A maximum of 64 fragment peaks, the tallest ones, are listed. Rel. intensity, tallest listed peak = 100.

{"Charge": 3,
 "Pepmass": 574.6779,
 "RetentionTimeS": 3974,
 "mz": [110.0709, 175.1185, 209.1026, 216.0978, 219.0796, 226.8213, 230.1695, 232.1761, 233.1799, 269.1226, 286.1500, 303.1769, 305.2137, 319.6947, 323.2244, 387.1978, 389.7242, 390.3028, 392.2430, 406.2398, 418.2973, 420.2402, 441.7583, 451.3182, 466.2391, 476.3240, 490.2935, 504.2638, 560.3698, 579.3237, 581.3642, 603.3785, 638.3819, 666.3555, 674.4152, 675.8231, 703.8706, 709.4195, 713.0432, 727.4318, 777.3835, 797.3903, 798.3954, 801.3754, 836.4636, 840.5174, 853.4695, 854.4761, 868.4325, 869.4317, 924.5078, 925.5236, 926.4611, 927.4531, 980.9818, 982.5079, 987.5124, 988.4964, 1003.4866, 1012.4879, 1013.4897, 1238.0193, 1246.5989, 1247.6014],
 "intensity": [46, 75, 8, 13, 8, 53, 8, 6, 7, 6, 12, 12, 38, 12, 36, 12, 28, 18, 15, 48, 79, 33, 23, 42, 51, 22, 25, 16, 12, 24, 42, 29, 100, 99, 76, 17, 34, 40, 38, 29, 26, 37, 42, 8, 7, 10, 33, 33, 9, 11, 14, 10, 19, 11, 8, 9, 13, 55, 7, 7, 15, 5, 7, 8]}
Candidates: {"[TMTpro]-GQLAHAIFEK[TMTpro]": 0.75, "[TMTpro]-GQLAHALFEK[TMTpro]": 0.20}
Ions assigned, taking the likeliest candidate: Imm-H 110.0709, cleaved tag 305.2137, b5 2+ 406.2398, b6 2+ 441.7583, y1 451.3182, b2 490.2935, b3 603.3785, b4 674.4152, y3-H2O 709.4195, y3 727.4318, y4 840.5174
Looks chimeric with: [TMTpro]-LYGASGAMSIYQR/3 at m/z 574.30, with y1 175.1185, y2 303.1769, y3 466.2391, y4 579.3237, b2 581.3642, b3 638.3819, y5 666.3555, b6 853.4695, y7 868.4325, b7 924.5078, y9 1012.4879

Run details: Sample organism: Bdellovibrio bacteriovorus HD100. Sample conditions: strain: HD100 and K-12 MG1655; material: cell pellet; genotype: wild type; medium: Ca/HEPES buffer. The proteins underwent trypsin digestion. Mass spectrometer used: Orbitrap Fusion Lumos.